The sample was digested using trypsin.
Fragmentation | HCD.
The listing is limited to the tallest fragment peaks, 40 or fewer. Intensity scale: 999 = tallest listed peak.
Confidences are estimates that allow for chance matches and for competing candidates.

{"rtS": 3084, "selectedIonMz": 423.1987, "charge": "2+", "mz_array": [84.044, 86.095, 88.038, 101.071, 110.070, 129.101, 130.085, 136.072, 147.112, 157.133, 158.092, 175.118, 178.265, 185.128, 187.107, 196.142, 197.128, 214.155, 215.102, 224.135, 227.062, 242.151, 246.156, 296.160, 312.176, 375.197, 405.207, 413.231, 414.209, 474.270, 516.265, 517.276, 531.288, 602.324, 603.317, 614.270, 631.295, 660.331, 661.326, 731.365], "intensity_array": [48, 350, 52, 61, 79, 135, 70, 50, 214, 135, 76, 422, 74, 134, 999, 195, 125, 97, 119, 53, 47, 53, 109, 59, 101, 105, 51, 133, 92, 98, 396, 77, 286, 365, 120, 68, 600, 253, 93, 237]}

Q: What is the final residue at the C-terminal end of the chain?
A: Arginine (R)

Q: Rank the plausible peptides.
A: DVDGFHR - 0.90

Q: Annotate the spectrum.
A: 88.038 a1, 110.070 imm(H), 158.092 y1-NH3, 175.118 y1, 187.107 a2, 215.102 b2, 312.176 y2, 516.265 y4, 614.270 y5-NH3, 631.295 y5

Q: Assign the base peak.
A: At m/z 187.107: a2, corresponding to the first 2 residues (DV), charge 1+, minus CO.

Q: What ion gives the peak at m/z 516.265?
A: m/z 516.265 represents y4, namely the last 4 residues (GFHR), charge 1+.